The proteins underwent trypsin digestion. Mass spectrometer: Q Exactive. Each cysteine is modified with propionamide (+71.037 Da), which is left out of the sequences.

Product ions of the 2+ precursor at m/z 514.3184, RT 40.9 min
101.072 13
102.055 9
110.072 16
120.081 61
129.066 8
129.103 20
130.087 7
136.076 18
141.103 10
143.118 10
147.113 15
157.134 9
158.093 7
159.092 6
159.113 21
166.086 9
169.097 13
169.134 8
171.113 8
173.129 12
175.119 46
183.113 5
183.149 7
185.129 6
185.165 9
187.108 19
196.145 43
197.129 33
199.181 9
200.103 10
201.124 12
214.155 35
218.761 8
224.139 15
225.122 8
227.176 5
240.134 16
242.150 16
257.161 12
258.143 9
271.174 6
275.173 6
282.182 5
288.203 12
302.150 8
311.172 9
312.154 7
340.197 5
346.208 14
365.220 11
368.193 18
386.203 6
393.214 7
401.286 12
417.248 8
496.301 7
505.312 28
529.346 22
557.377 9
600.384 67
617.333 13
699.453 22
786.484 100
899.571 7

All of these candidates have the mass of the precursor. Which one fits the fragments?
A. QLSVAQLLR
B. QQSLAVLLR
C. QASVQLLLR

Candidate A. Matched b and y ions stand at 9 for A, 4 for B and 6 for C.

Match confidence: 99%
Labelled peaks: 101.072: a1, 143.118: internal-VA-CO, 158.093: y1-NH3, 159.113: internal-SV-CO, 169.097: internal-SV-H2O, 171.113: internal-VA, 173.129: internal-LS-CO, 175.119: y1, 183.113: internal-LS-H2O, 187.108: internal-SV, 199.181: internal-LL-CO, 200.103: internal-AQ, 201.124: internal-LS, 214.155: a2, 224.139: b2-H2O, 225.122: b2-NH3, 227.176: internal-LL, 240.134: internal-SVA-H2O, 242.150: b2, 258.143: internal-SVA, 271.174: y2-NH3, 288.203: y2, 311.172: b3-H2O, 312.154: b3-NH3, 386.203: internal-SVAQ, 401.286: y3, 505.312: parent-H2O++, 529.346: y4, 600.384: y5, 699.453: y6, 786.484: y7, 899.571: y8